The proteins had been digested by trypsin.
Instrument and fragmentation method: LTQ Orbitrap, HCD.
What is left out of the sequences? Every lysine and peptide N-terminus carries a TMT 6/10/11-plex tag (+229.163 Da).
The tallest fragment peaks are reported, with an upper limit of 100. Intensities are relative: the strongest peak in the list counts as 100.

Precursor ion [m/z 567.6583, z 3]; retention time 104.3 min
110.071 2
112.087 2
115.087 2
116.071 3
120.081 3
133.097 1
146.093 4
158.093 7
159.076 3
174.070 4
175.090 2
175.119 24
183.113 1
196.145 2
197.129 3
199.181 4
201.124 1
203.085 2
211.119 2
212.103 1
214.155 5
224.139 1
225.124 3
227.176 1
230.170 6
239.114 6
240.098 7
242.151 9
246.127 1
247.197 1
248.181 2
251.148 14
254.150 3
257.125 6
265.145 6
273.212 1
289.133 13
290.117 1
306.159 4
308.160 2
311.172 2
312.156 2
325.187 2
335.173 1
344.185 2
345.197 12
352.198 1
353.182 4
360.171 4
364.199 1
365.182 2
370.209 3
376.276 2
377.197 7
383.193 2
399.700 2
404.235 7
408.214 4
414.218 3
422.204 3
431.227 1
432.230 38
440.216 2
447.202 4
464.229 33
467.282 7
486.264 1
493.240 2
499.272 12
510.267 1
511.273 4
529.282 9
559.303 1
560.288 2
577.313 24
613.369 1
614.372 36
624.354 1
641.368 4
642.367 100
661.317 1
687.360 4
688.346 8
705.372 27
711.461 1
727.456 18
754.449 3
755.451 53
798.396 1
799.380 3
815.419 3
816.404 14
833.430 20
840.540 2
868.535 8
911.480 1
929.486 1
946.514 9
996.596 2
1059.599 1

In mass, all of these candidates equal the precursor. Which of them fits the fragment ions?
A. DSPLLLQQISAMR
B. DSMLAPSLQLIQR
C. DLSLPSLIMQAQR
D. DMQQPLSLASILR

A, which is DSPLLLQQISAMR. Series b and y, matched ions: 16 for A, 3 for B, 4 for C and 3 for D.

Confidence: 0.99
Explained peaks: 175.119 y1 | 306.159 y2 | 377.197 y3 | 464.229 y4 | 577.313 y5 | 705.372 y6 | 833.430 y7 | 946.514 y8 | 1059.599 y9 | 345.197 b1 | 432.230 b2 | 529.282 b3 | 642.367 b4 | 755.451 b5 | 868.535 b6 | 996.596 b7 | 158.093 y1-NH3 | 289.133 y2-NH3 | 360.171 y3-NH3 | 447.202 y4-NH3 | 559.303 y5-H2O | 560.288 y5-NH3 | 687.360 y6-H2O | 688.346 y6-NH3 | 344.185 y6-H2O^2 | 815.419 y7-H2O | 816.404 y7-NH3 | 408.214 y7-H2O^2 | 929.486 y8-NH3 | 414.218 b2-H2O | 511.273 b3-H2O | 624.354 b4-H2O | 404.235 a2 | 614.372 a4 | 727.456 a5 | 840.540 a6 | 159.076 int(SA) | 175.090 int(AM-CO) | 183.113 int(IS-H2O) | 199.181 int(LL-CO) | 201.124 int(IS) | 203.085 int(AM) | 214.155 int(LQ-CO) | 227.176 int(LL) | 242.151 int(LQ) | 257.125 int(QQ) | 290.117 int(SAM) | 370.209 int(LQQ) | 112.087 imm(R-NH3) | 230.170 cleaved tag